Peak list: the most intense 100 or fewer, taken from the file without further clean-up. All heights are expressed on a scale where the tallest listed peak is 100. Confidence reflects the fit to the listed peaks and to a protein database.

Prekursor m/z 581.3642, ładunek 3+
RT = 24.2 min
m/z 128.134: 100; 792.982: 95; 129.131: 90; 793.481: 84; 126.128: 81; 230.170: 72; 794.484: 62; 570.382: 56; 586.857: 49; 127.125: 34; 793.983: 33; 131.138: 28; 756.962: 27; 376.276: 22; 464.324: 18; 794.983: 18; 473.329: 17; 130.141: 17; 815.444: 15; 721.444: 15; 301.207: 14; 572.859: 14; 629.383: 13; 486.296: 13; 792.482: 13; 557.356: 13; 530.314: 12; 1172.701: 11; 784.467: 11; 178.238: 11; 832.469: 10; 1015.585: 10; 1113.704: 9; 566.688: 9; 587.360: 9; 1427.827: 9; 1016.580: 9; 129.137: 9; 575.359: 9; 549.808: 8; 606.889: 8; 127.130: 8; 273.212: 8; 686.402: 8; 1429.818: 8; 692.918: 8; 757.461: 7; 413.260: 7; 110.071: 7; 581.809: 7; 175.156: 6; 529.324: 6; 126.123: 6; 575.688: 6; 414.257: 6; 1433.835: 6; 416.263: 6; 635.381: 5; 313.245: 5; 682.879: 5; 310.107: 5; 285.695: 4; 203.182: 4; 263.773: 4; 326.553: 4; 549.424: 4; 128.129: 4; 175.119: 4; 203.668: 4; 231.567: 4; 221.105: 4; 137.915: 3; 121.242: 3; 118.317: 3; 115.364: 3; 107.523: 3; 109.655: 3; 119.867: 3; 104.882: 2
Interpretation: [TMT6plex]-ATQVGEK[TMT6plex]PPK[TMT6plex], probability 0.99
PTMs: a TMT 6/10/11-plex tag on the N-terminus, a TMT 6/10/11-plex tag on K7 and a TMT 6/10/11-plex tag on K10 | Monoisotopic mass: 1741.0707 Da | Matched intensity: 57% | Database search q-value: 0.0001 | Source protein: WH1 domain-containing protein (VASP, A0ABI8AJN7) | Taxon: Felis catus | Precursor neutral mass: 1741.071 Da | Stretches of unproven order: T2-Q3
Fragment matches: 128.13 = tag reporter, 129.13 = tag reporter, 126.13 = tag reporter, 230.17 = whole tag, 570.38 = y3, 586.86 = b7^2, 127.13 = tag reporter, 131.14 = tag reporter, 376.28 = y1, 464.32 = y4^2, 473.33 = y2, 130.14 = tag reporter, 815.44 = b6, 721.44 = y9^2, 301.21 = b1, 629.38 = b4, 557.36 = y6^2, 530.31 = b3, 1172.70 = b7, 1113.70 = y6, 587.36 = b7^2 isotope, 129.14 = tag reporter, 575.36 = parent-H2O^3, 606.89 = y7^2, 127.13 = tag reporter, 273.21 = a1, 686.40 = b5, 126.12 = tag reporter, 575.69 = parent-H2O^3 isotope, 635.38 = b8^2, 285.70 = y3^2, 128.13 = tag reporter

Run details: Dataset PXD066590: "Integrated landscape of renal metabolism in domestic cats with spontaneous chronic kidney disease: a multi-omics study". Organism of origin: Felis catus. The protease here was trypsin. The measurements were made on Orbitrap Fusion Lumos.